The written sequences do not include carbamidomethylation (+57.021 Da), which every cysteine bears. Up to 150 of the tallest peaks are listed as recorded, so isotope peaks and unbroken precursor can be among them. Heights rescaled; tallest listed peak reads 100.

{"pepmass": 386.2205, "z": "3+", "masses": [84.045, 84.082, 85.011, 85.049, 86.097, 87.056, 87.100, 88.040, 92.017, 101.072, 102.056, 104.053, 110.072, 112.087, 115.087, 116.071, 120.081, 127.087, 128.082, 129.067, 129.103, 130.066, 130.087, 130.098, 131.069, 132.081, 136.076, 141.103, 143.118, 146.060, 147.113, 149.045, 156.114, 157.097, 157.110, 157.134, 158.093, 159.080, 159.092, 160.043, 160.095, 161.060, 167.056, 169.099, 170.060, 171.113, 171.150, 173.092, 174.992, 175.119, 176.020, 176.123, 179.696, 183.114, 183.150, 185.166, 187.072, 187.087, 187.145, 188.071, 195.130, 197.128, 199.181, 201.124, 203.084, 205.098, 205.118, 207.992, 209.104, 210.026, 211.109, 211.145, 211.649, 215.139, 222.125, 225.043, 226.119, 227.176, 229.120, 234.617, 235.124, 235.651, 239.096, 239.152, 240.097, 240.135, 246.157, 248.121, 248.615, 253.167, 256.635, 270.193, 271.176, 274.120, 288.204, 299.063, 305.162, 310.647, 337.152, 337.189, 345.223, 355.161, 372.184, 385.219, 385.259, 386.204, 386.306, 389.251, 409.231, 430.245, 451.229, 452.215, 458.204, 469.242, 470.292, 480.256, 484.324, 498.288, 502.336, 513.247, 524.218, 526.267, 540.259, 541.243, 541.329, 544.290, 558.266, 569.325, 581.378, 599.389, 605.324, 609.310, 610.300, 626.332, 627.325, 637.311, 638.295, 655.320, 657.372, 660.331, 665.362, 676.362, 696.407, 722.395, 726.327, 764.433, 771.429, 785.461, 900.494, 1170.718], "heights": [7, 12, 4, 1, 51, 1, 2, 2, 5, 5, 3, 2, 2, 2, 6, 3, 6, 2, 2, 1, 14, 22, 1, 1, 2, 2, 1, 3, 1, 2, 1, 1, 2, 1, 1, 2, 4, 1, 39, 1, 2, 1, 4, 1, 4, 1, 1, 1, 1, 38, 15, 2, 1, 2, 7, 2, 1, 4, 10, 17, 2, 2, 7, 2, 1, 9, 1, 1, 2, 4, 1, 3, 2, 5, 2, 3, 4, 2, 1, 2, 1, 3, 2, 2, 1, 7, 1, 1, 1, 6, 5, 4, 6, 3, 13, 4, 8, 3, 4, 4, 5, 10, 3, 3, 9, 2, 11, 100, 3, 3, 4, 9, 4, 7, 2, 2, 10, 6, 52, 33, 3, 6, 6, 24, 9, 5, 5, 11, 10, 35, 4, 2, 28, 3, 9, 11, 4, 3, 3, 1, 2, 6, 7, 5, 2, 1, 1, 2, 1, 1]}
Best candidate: QKDWPLTLR (prob. 0.99)
Chemical formula: C53H85N15O14; Calculated monoisotopic mass: 1155.6400 Da; Mass error: -0.3 ppm; Share of listed intensity explained: 55%; Order taken from the database: Q1-K2
Fragment annotation: 84.045: imm(Q-NH3), 84.082: imm(K-NH3), 85.049: imm(Q-NH3) M+1, 86.097: imm(L/I), 87.100: imm(L/I) M+1, 88.040: imm(D), 101.072: a1, 112.087: imm(R-NH3), 120.081: b2-H2O++, 157.110: y1-H2O, 158.093: y1-NH3, 159.092: imm(W), 160.095: imm(W) M+1, 175.119: y1, 176.123: y1 M+1, 183.150: internal PL-CO, 187.145: internal LT-CO, 195.130: y3++, 197.128: internal LT-H2O, 211.145: internal PL, 215.139: internal LT, 239.152: b2-H2O, 240.135: b2-NH3, 270.193: y2-H2O, 271.176: y2-NH3, 288.204: y2, 355.161: b3-NH3, 372.184: b3, 389.251: y3, 484.324: y4-H2O, 502.336: y4, 540.259: b4-H2O, 541.243: b4-NH3, 558.266: b4, 581.378: y5-H2O, 599.389: y5, 627.325: a5, 637.311: b5-H2O, 638.295: b5-NH3, 655.320: b5, 785.461: y6, 900.494: y7

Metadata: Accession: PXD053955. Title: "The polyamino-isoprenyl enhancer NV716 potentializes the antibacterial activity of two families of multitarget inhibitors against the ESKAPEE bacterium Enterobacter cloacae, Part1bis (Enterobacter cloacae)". Taxon: Enterobacter cloacae. Sample conditions: strain: ATCC 23355; material: cell lysate; extract: streptavidin enrichment of click-labelled proteins. Protease: trypsin. Data acquired on Q Exactive Plus. Note that fragments of known charge are reported as if singly charged.